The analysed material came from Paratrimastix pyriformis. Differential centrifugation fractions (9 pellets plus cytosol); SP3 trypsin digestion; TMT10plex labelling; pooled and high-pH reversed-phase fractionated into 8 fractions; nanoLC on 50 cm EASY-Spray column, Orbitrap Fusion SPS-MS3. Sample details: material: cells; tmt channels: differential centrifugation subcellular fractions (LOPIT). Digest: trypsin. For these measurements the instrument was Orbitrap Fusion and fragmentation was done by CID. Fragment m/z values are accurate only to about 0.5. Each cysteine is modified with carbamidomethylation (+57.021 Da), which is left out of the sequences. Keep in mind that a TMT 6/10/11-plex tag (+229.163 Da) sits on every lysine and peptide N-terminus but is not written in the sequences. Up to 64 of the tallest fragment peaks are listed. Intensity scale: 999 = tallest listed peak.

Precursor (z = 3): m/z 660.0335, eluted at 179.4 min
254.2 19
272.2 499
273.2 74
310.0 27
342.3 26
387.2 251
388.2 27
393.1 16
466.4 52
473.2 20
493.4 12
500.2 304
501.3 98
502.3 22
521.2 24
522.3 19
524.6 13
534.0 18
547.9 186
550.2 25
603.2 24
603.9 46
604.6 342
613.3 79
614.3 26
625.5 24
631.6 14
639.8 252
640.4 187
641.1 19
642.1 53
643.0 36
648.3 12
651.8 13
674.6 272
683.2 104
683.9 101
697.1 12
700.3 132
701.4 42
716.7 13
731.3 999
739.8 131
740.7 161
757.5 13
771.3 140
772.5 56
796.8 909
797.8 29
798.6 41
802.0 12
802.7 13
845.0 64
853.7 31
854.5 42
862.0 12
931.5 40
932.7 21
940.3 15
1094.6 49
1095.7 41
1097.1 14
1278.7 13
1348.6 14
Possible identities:
* YQPLAEYIASLLDPR, probability 0.99
Elemental formula: C89[13C]4H145N20[15N]O26 | Calculated mass: 1977.0774 Da | Precursor mass error: +0.6 ppm | Backbone bonds with an ion: 11 of 14 | From protein: Ran-binding protein 17 (PAPYR_3866, A0ABQ8UNV5) | Position in protein: 481-495 | Organism: Paratrimastix pyriformis | Residues whose order the peaks leave open: P3-L4, A5-E6, P14-R15
Identified fragments: 272.2: y2, 387.2: y3, 500.2: y4, 613.3: y5, 700.3: y6, 771.3: y7, 393.1: b1, 521.2: b2, 731.3: b4, 931.5: b6, 1094.6: b7, 547.9: b7 2+, 604.6: b8 2+, 1278.7: b9, 639.8: b9 2+, 739.8: b11 2+, 796.8: b12 2+, 674.6: b10-H2O 2+, 845.0: b13-H2O 2+, 683.2: b10 2+ or y6-NH3, 388.2: y3 isotope, 501.3: y4 isotope, 614.3: y5 isotope, 701.4: y6 isotope, 772.5: y7 isotope, 932.7: b6 isotope, 1095.7: b7 isotope